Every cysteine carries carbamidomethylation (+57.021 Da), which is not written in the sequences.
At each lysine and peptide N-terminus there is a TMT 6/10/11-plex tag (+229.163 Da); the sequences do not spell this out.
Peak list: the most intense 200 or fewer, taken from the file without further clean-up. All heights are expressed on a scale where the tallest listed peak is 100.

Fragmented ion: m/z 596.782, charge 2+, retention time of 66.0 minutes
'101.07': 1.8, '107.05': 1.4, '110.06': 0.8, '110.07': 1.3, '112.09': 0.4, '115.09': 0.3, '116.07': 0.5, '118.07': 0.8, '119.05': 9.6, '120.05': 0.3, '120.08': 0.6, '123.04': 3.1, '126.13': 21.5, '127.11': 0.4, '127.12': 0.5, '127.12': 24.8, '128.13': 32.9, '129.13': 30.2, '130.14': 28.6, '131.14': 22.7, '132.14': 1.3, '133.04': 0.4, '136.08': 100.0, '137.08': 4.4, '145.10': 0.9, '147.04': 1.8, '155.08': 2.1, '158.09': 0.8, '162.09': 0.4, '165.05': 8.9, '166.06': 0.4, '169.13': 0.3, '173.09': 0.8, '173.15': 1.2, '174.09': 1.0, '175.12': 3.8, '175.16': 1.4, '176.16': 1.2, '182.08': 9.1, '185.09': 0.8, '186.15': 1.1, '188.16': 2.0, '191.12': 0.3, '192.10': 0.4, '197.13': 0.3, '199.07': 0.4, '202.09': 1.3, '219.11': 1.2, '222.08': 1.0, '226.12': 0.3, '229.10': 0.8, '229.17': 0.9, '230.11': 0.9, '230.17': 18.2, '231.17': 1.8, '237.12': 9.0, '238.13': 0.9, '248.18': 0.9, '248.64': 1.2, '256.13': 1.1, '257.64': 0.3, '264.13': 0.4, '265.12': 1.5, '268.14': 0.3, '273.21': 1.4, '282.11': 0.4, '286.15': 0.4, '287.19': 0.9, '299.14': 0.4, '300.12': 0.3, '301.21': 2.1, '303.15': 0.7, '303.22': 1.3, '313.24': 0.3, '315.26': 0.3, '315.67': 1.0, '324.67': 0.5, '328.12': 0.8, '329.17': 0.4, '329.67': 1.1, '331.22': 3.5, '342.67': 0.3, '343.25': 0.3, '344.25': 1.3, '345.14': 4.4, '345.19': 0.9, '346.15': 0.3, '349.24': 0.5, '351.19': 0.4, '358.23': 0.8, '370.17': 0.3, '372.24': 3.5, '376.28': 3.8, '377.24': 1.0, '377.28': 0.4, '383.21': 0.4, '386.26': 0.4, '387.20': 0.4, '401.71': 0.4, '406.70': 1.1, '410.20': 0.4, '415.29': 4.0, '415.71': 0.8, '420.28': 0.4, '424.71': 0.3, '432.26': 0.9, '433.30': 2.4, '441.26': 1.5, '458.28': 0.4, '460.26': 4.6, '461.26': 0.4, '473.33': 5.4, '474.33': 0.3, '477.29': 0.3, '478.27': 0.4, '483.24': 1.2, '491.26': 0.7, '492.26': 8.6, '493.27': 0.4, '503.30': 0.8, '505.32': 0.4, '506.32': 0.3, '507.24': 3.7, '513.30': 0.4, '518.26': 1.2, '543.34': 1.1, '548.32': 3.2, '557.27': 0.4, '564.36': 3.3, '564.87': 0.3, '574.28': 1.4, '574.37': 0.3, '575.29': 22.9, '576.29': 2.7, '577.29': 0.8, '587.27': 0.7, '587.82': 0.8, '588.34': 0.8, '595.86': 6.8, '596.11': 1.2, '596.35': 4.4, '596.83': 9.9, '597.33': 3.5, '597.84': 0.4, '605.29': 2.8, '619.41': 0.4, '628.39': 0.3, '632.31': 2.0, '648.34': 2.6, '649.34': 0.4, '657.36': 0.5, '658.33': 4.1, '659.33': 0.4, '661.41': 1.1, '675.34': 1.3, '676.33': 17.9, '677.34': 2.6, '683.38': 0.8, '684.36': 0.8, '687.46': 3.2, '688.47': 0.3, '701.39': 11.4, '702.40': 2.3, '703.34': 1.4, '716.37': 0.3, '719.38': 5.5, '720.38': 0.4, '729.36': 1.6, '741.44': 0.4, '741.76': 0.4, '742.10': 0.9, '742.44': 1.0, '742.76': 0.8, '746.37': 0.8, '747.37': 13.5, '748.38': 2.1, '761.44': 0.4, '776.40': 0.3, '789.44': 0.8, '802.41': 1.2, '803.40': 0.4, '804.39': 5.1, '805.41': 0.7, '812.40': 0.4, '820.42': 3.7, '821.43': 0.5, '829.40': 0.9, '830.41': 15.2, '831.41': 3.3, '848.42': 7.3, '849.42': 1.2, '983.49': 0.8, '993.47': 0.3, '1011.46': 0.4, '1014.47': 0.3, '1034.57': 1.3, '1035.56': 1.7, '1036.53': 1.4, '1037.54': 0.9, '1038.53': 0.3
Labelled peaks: 182.08 y1 | 345.14 y2 | 331.22 b1 | 460.26 b2 | 575.29 b3 | 676.33 b4 | 747.37 b5 | 848.42 b6 | 557.27 b3-H2O | 658.33 b4-H2O | 729.36 b5-H2O | 830.41 b6-H2O | 993.47 b7-H2O | 303.22 a1 | 432.26 a2 | 648.34 a4 | 719.38 a5 | 820.42 a6 | 145.10 int TA-CO | 155.08 int TA-H2O | 173.09 int TA | 237.12 int TY-CO | 265.12 int TY | 136.08 Y immonium | 230.17 cleaved tag | 126.13 reporter ion | 127.12 reporter ion | 128.13 reporter ion | 129.13 reporter ion | 130.14 reporter ion | 131.14 reporter ion | 132.14 reporter ion M+1 | 137.08 Y immonium M+1 | 231.17 cleaved tag M+1 | 238.13 int TY-CO M+1 | 346.15 y2 M+1 | 461.26 b2 M+1 | 576.29 b3 M+1 | 577.29 b3 M+2 | 649.34 a4 M+1 | 659.33 b4-H2O M+1 | 677.34 b4 M+1 | 720.38 a5 M+1 | 748.38 b5 M+1 | 821.43 a6 M+1 | 831.41 b6-H2O M+1 | 849.42 b6 M+1
Rank 1: TEDTATYY
Conf.: 99%
Molecular formula: C50[13C]4H78N9[15N]O20 | Explained intensity: 68% | Cleavages seen: 7 of 7 | Measured neutral mass: 1191.549 Da | Specificity: one end was not made by the enzyme | Residues whose order the peaks leave open: none

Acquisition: Derived from Felis catus. Sample conditions: material: serum. The digest was prepared with trypsin. The mass spectrometer used for acquisition was Q Exactive.